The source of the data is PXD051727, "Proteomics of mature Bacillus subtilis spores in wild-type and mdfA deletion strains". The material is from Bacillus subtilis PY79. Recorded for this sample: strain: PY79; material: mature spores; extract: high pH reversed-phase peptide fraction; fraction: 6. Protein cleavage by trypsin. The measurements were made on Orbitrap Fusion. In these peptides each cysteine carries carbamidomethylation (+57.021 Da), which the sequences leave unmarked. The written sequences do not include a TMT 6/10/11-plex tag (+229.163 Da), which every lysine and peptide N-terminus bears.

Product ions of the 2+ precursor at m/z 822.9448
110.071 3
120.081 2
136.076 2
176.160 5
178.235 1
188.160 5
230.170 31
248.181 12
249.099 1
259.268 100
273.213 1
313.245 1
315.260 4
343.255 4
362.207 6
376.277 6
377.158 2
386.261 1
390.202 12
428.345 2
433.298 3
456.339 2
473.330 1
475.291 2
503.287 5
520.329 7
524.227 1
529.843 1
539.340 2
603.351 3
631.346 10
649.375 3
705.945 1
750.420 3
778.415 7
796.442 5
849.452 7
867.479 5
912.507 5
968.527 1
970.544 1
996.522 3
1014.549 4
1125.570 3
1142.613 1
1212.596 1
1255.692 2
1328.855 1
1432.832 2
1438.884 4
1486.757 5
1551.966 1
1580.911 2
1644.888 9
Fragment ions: 376.277 (y(1)), 433.298 (y(2)), 520.329 (y(3)), 649.375 (y(4)), 796.442 (y(5)), 867.479 (y(6)), 1014.549 (y(7)), 1142.613 (y(8)), 1255.692 (y(9)), 390.202 (b(1)), 503.287 (b(2)), 631.346 (b(3)), 778.415 (b(4)), 849.452 (b(5)), 996.522 (b(6)), 1125.570 (b(7)), 1212.596 (b(8)), 362.207 (a(1)), 475.291 (a(2)), 603.351 (a(3)), 750.420 (a(4)), 968.527 (a(6)), 1644.888 (precursor), 120.081 (F immonium), 230.170 (intact tag)
Plausible peptides:
#1 CLQFAFESGK	0.99
Modified residues: only the fixed ones
Mass error: +0.2 ppm
Intensity explained: 44%
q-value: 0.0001
Protein: 1-deoxy-D-xylulose 5-phosphate reductoisomerase (dxr, O31753)
Protein positions: 306-315
Organism: Bacillus subtilis
Observed mass: 1643.875 Da